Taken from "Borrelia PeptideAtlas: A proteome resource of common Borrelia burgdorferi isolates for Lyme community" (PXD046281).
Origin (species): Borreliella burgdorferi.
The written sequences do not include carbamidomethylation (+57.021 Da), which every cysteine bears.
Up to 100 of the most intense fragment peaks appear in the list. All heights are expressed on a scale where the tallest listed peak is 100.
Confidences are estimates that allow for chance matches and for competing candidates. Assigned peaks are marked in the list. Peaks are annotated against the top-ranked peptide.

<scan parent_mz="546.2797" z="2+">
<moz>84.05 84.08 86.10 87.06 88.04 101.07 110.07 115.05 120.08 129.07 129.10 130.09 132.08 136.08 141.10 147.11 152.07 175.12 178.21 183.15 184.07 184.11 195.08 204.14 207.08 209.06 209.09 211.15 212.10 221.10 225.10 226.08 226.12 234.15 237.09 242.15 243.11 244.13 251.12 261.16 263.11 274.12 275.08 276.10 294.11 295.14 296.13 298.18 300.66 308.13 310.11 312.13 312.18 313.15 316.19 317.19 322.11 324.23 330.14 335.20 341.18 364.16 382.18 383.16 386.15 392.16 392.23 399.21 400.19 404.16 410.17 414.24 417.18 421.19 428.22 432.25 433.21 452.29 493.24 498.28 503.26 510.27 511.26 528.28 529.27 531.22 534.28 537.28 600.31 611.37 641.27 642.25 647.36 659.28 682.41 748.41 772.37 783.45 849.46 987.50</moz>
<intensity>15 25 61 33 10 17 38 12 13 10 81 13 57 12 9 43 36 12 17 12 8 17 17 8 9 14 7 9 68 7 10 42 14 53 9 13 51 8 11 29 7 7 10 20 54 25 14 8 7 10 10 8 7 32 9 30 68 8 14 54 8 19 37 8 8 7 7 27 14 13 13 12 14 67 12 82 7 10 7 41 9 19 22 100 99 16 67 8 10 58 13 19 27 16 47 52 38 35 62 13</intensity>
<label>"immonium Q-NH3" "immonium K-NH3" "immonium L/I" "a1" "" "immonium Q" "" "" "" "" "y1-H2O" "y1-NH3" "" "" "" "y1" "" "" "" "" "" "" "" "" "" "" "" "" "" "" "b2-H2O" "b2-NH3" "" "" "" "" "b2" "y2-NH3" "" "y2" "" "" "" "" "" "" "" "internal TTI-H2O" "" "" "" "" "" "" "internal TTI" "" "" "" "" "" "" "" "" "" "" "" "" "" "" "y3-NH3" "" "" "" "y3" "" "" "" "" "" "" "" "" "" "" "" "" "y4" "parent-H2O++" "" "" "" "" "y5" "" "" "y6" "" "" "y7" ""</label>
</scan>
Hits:
#1 NQTTIICNK [0.99]
Neutral mass: 1090.545 Da
Order not fixed by the main ion series: N1-Q2